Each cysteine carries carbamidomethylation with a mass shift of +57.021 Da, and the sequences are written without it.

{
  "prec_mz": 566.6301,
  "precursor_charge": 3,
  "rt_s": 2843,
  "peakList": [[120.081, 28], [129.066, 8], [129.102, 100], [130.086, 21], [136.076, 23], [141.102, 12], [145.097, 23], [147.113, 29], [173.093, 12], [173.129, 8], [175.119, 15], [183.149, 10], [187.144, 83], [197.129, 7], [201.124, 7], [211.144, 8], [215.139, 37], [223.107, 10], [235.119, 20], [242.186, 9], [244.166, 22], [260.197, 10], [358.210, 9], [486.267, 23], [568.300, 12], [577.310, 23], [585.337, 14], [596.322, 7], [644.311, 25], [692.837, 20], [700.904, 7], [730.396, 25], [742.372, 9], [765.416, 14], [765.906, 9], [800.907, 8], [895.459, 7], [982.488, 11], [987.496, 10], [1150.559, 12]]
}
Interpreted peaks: 147.113 [y1 +K], 244.166 [y2 +P], 358.210 [y3 +N], 486.267 [y5 +GA], 585.337 [y6 +V], 987.496 [y9 +CEL], 1150.559 [y10 +Y], 644.311 [y11++ +H], 692.837 [y12++ +P], 742.372 [y13++ +V], 215.139 [b2 +TL], 129.102 [y1-H2O], 130.086 [y1-NH3], 197.129 [b2-H2O], 187.144 [a2], 129.066 [GA internal], 235.119 [PH internal], 136.076 [Y immonium]
Best match: TLVPHYCELVGANPK [99%]
Calculated monoisotopic mass: 1696.8607 Da
Share of listed intensity explained: 63%
Backbone bonds with an ion: 10 of 14
Protein match: N-terminal kinase-like protein (SCYL1, Q96KG9)
Position in protein: 235-249
Order taken from the database: T1-L2, C7-L9, G11-A12

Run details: Species listed for the study: Homo sapiens and Mus musculus. The sample: strain: hiPSC-derived induced neurons; material: induced neurons; time: 3 weeks; extract: postsynaptic density fraction. The proteins were cleaved with trypsin. MS/MS on Q Exactive, fragmentation by HCD.